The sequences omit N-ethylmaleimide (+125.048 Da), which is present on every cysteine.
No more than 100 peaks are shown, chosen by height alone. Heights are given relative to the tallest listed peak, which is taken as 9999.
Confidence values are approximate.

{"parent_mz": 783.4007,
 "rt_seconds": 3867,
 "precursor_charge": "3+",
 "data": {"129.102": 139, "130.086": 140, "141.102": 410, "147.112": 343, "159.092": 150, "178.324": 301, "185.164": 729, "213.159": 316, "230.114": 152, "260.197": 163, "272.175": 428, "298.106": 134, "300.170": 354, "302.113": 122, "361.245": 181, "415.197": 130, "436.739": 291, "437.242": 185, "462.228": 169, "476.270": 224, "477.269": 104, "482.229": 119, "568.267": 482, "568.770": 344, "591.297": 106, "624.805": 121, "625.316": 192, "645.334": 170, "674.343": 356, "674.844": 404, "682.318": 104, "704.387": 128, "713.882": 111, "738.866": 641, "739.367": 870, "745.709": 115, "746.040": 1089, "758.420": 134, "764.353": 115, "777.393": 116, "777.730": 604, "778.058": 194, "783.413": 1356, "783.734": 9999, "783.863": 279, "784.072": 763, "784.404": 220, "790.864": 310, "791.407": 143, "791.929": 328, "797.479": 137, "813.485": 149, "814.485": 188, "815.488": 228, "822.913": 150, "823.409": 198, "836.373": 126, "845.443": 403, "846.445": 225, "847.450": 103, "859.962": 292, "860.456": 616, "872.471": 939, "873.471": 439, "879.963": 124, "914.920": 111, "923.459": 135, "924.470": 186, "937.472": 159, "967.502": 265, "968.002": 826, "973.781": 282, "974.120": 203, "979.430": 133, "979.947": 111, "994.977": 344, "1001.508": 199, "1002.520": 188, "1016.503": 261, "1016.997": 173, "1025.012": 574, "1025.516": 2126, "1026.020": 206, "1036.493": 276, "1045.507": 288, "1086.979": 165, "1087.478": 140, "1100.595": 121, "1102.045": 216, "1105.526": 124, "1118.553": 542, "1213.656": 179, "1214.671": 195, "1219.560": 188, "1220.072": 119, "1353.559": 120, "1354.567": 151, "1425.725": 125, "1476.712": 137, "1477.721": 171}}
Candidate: LWN(+0.98)SQHRPDLVEPALDDTLK
Certainty: probable
Molecular formula: C104H162N28O34
Mass error: -0.2 ppm
Intensity explained: 32%
Precursor neutral mass: 2347.180 Da
Residues whose order the peaks leave open: S4-Q5, H6-R7, P8-D9, P13-A14
Marked peaks: y(1)-H2O at 129.102 | y(1)-NH3 at 130.086 | y(1) at 147.112 | W immonium at 159.092 | y(2) at 260.197 | a(2) at 272.175 | b(2) at 300.170 | y(3) at 361.245 | b(3) at 415.197 | y(8)++ at 436.739 | y(8)++ isotope at 437.242 | b(7)++ at 462.228 | y(4) at 476.270 | y(4) isotope at 477.269 | b(9)++ at 568.267 | b(9)++ isotope at 568.770 | y(5) at 591.297 | b(10)++ at 624.805 | y(17)+++ at 645.334 | b(11)++ at 674.343 | b(11)++ isotope at 674.844 | y(6) at 704.387 | b(12)++ at 738.866 | b(12)++ isotope at 739.367 | y(19)+++ at 745.709 | prec-H2O+++ at 777.393 | prec-NH3+++ at 777.730 | prec-NH3+++ isotope at 778.058 | b(14)++ at 822.913 | b(14)++ isotope at 823.409 | y(15)++ at 859.962 | y(8) at 872.471 | y(8) isotope at 873.471 | b(7) at 923.459 | y(17)++ at 967.502 | y(9) at 1001.508 | y(9) isotope at 1002.520 | y(18)-NH3++ at 1016.503 | y(18)-NH3++ isotope at 1016.997 | y(18)++ at 1025.012 | b(18)-NH3++ at 1036.493 | y(10) at 1100.595 | y(11) at 1213.656 | y(13) at 1425.725 | b(12) at 1476.712 | b(12) isotope at 1477.721

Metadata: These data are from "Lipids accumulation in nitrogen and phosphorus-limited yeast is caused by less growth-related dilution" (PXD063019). Species in the dataset: Yarrowia lipolytica and Rhodotorula toruloides. Sample conditions: strain: IFO0880; material: cells; method: label-free data-dependent acquisition, Orbitrap Fusion Lumos. Protein digestion was performed with trypsin. Fragmentation technique: HCD.